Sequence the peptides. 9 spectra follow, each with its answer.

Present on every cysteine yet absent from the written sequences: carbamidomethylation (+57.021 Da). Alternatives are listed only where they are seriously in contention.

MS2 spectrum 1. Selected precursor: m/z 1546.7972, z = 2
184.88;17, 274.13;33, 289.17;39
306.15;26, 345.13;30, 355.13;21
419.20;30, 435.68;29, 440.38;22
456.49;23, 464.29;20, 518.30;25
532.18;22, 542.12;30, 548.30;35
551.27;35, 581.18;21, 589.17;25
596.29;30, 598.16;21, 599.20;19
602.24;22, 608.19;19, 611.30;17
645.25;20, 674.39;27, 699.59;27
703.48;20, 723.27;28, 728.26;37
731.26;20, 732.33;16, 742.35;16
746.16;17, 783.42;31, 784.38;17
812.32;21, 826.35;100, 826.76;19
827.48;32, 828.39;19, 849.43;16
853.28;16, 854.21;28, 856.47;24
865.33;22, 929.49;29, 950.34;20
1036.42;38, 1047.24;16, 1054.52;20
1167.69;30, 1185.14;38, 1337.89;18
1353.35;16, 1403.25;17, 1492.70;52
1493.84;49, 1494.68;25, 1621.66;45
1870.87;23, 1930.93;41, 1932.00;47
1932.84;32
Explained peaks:
518.30	y4
826.35	y7
1054.52	y9
1167.69	y10
1492.70	y13
1621.66	y14
1930.93	y17
1337.89	y24(2+)
306.15	b3
419.20	b4
950.34	b9
1036.42	y9-18
551.27	a5
865.33	a8
1493.84	y13+i
1932.00	y17+i
Ranked matches:
1. YAALCQEGGLVPIVEPEVLIDGNHTLER (prob. 90%)
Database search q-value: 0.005
Neutral mass: 3091.580 Da

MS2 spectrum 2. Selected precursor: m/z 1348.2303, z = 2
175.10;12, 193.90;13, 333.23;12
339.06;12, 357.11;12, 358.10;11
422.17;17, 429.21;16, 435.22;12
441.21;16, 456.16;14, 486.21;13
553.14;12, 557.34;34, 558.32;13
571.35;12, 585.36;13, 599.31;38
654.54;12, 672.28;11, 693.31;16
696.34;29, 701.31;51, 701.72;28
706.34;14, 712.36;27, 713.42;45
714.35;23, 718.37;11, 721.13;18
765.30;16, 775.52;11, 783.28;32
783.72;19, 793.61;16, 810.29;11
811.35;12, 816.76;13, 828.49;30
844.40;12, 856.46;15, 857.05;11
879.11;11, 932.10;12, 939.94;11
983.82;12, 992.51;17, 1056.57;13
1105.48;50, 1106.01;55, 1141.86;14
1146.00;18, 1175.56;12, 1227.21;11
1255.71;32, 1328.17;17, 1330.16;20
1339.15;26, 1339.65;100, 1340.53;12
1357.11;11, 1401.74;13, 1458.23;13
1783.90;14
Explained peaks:
175.10	y1
557.34	y5
713.42	y6
828.49	y7
1401.74	y12
701.31	y12(2+)
844.40	y15(2+)
1106.01	y20(2+)
1227.21	y22(2+)
486.21	b4
599.31	b5
712.36	b6
783.28	b7
696.34	y6-17
811.35	y7-17
1255.71	y11-17
765.30	b7-18
992.51	b9-17
571.35	a5
1339.15	prec-18(2+)
558.32	y5+i
714.35	y6+i
Ranked matches:
1. ELQDIIAILGLDELSEDDRLVVAR (prob. 90%)
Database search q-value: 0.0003
Neutral mass: 2694.446 Da

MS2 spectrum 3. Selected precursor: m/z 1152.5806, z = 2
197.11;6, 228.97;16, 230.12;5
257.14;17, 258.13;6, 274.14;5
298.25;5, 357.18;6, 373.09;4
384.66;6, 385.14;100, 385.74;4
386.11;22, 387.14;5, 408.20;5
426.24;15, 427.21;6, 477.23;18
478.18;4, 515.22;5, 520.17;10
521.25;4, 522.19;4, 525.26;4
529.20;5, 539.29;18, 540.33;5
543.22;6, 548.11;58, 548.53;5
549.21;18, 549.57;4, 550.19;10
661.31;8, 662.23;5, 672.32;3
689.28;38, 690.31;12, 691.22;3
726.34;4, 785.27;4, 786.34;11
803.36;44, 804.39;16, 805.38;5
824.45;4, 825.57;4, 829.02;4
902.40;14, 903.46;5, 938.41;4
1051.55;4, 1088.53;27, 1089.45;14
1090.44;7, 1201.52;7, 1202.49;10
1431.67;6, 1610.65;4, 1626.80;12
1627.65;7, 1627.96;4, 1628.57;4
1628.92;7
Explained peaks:
477.23	y4
689.28	y6
803.36	y7
902.40	y8
1088.53	y9
1201.52	y10
1626.80	y14
274.14	b2
672.32	y6-17
785.27	y7-18
786.34	y7-17
385.14	b3-17
548.11	b4-17
661.31	b5-17
478.18	y4+i
690.31	y6+i
804.39	y7+i
903.46	y8+i
1089.45	y9+i
1627.65	y14+i
Ranked matches:
1. CIQYLPVTQIWVNPDCGLK (prob. 90%)
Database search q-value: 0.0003
Neutral mass: 2303.147 Da

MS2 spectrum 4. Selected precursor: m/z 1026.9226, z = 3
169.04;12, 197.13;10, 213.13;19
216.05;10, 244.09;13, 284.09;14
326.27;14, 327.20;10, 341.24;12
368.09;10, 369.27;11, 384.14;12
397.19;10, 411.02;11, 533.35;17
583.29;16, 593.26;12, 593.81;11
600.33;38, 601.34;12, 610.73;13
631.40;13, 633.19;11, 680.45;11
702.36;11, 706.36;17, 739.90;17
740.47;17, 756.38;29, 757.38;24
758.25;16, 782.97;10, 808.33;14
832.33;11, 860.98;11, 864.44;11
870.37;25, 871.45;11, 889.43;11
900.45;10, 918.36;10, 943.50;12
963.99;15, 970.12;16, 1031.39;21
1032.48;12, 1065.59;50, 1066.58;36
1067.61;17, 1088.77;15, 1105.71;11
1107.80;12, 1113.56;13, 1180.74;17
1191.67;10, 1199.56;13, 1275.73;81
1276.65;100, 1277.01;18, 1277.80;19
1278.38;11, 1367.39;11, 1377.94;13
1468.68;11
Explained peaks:
600.33	y5
756.38	y7
1065.59	y10
533.35	y10(2+)
1275.73	y12
213.13	b2
326.27	b3
397.19	b4
593.26	b14(2+)
1105.71	b24(2+)
583.29	y5-17
900.45	b11-18
369.27	a4
601.34	y5+i
1066.58	y10+i
Ranked matches:
1. VIIAGAGGAAHLPGM[+15.9949]VASLTPLPVIGVPVQTR (prob. 90%)
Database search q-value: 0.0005
Neutral mass: 3077.746 Da

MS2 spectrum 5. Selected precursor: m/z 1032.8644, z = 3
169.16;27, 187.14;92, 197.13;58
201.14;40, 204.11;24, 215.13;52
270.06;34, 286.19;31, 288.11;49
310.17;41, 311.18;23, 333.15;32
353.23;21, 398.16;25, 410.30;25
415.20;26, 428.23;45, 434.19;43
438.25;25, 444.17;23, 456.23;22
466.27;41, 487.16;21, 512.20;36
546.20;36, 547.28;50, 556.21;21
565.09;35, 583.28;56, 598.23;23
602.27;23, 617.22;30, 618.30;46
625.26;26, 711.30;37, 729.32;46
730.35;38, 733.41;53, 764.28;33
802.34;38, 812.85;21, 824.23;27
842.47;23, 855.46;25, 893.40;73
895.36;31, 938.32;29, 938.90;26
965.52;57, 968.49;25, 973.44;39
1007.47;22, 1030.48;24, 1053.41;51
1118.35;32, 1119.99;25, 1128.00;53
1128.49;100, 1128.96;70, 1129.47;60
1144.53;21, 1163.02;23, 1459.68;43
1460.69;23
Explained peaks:
204.11	y2
333.15	y3
434.19	y4
547.28	y5
618.30	y6
893.40	y8
973.44	y19(2+)
1030.48	y20(2+)
1128.49	y22(2+)
215.13	b2
286.19	b3
415.20	b4
729.32	b7
842.47	b8
197.13	b2-18
398.16	b4-17
583.28	b6-18
711.30	b7-18
968.49	b20-18(2+)
187.14	a2
Ranked matches:
1. TIAESVQIPVIASGGAGNCQHIFQALTEGK (prob. 99%)
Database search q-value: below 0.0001
Neutral mass: 3095.571 Da

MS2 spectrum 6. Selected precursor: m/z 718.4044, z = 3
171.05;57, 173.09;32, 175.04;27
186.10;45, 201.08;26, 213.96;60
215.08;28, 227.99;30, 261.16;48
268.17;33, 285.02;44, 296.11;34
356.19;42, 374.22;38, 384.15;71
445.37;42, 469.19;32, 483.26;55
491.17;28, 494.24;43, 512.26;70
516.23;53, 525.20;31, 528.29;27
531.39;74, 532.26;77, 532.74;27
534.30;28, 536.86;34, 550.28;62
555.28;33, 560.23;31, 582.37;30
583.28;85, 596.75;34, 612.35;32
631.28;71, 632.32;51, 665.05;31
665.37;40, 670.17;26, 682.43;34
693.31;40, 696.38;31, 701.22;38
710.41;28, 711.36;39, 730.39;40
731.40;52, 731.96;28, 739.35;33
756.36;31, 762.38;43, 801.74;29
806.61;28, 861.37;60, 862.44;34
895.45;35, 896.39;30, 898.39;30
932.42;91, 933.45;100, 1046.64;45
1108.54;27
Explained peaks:
261.16	y3
374.22	y4
516.23	y6
631.28	y7
730.39	y8
861.37	y9
932.42	y10
171.05	b2
285.02	b3
384.15	b4
483.26	b5
710.41	b7
1108.54	b11
555.28	b11(2+)
762.38	b15(2+)
186.10	y2-18
862.44	y9+i
Ranked matches:
1. GLNVVQVPTSLLAMVDAAIGGK (prob. 99%)
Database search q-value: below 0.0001
Neutral mass: 2152.191 Da

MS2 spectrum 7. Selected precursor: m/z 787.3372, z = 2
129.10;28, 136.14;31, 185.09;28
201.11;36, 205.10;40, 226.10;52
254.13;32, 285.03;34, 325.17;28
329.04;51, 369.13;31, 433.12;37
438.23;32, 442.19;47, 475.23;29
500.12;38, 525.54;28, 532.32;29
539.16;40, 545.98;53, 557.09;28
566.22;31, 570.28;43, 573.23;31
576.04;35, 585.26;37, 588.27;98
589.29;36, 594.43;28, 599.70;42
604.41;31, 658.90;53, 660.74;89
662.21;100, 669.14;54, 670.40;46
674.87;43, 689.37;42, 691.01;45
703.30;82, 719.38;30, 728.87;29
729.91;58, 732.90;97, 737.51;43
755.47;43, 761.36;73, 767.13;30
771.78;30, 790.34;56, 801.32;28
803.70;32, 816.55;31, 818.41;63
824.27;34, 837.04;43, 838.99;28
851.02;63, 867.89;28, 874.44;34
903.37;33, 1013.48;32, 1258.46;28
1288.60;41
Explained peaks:
588.27	y5
689.37	y6
818.41	y7
205.10	b2
433.12	b4
129.10	y1-18
801.32	y7-17
136.14	immonium Y
589.29	y5+i
Ranked matches:
1. M[+15.9949]GLDCYETPTGWK (prob. 90%)
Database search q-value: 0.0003
Neutral mass: 1572.660 Da

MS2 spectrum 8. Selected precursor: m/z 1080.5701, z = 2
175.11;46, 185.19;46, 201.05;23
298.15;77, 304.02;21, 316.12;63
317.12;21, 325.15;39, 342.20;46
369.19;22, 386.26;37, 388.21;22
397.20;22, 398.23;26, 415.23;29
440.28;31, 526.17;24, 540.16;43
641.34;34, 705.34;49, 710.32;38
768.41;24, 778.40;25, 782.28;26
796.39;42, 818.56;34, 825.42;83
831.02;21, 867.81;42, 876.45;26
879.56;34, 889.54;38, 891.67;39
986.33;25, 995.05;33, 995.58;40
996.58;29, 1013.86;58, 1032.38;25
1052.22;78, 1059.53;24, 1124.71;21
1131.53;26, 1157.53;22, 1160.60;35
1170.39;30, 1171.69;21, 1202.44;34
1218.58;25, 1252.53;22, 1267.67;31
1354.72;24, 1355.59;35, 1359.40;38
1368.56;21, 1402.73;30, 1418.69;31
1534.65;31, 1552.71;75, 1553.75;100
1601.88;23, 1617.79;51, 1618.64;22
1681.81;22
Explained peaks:
388.21	y4
705.34	y7
818.56	y8
889.54	y9
1059.53	y11
1160.60	y12
1418.69	y15
710.32	y15(2+)
316.12	b3
415.23	b4
641.34	b6
298.15	b3-18
397.20	b4-18
398.23	b4-17
526.17	b5-18
175.11	y1 or a2
Ranked matches:
1. TTLVEPTSGNTGIALAM[+15.9949]VAAAR (prob. 99%)
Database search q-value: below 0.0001
Neutral mass: 2159.126 Da

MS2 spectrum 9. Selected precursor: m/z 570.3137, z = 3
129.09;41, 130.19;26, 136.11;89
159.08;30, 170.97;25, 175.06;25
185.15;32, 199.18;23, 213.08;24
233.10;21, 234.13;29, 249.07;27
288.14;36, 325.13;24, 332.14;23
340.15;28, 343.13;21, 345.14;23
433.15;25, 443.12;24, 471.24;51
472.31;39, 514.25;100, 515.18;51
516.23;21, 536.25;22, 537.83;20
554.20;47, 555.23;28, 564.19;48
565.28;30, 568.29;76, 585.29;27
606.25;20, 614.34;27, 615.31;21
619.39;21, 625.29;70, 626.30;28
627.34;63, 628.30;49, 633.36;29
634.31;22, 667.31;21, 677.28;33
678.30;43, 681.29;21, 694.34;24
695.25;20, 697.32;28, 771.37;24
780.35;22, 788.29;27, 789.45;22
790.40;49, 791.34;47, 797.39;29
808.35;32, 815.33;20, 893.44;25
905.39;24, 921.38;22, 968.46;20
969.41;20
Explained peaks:
159.08	y3(2+)
471.24	y5
568.29	y6
625.29	y7
788.29	y8
633.36	y12(2+)
790.40	y15(2+)
808.35	b7
921.38	b8
697.32	b13(2+)
129.09	y1-18
677.28	b6-18
667.31	a6
136.11	immonium Y
626.30	y7+i
Ranked matches:
1. ESLDHLLLYGPPGLGK (prob. 99%)
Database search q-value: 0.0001
Neutral mass: 1707.919 Da

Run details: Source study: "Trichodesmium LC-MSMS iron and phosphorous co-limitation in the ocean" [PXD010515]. The sample originates from Trichodesmium erythraeum IMS101. The protease used was trypsin. Instrument used: Orbitrap Fusion. Fragment tolerance: 0.5 m/z.